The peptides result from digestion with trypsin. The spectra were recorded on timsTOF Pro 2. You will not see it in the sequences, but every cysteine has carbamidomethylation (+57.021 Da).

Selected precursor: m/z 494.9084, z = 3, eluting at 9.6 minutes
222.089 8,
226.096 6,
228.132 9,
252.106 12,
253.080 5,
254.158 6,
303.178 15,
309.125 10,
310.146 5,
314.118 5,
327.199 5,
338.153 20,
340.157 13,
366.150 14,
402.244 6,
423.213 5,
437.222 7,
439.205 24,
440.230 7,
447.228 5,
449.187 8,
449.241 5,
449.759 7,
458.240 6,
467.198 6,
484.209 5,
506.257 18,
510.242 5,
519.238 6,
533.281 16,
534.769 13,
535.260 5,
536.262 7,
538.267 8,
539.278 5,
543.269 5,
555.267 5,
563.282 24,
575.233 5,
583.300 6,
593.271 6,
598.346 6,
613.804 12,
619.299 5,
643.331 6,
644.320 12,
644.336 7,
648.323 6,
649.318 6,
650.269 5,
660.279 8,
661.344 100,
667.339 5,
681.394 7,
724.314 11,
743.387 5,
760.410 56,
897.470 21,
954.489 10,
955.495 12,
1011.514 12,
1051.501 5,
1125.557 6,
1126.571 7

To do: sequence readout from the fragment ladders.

The 3+ precursor at m/z 494.9084 corresponds to a neutral mass of 1481.703 Da.

y ladder as read from the C-terminus, with water plus a proton (19.018) as the base:
y2 303.178: +284.160 = a gap (could be Q + R, in either order)
y3 402.244: +99.066 = V
y4 533.281: +131.037 = M
y5 661.344: +128.063 = Q
y6 760.410: +99.066 = V
y7 897.470: +137.060 = H
y8 954.489: +57.019 = G
y9 1011.514: +57.025 = G
y? 1125.557: +114.043 = perhaps N, or G + G
Last y -> MH+ (whole peptide): 357.15 = an open gap

So far the sequence reads [357.15][114.043]GGHVQMV[284.160], with masses in place of the unread parts.

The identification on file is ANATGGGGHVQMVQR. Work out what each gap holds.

The gap of 357.15 is ANAT, calculated 357.165.
The gap of 114.043 is GG, calculated 114.043.
The gap of 284.160 is QR, calculated 284.160.
Whole peptide: calculated 1481.716 Da, measured 1481.703.

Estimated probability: 99%
Matched peaks:
m/z 303.178: y2
m/z 402.244: y3
m/z 533.281: y4
m/z 661.344: y5
m/z 760.410: y6
m/z 897.470: y7
m/z 449.241: y7^2+
m/z 954.489: y8
m/z 1011.514: y9
m/z 506.257: y9^2+
m/z 534.769: y10^2+
m/z 1125.557: y11
m/z 563.282: y11^2+
m/z 613.804: y12^2+
m/z 649.318: y13^2+
m/z 644.320: y5-NH3
m/z 743.387: y6-NH3
m/z 1051.501: y10-NH3
m/z 340.157: b4-H2O
m/z 228.132: internal VQ
m/z 252.106: internal GGH
m/z 458.240: internal VQMV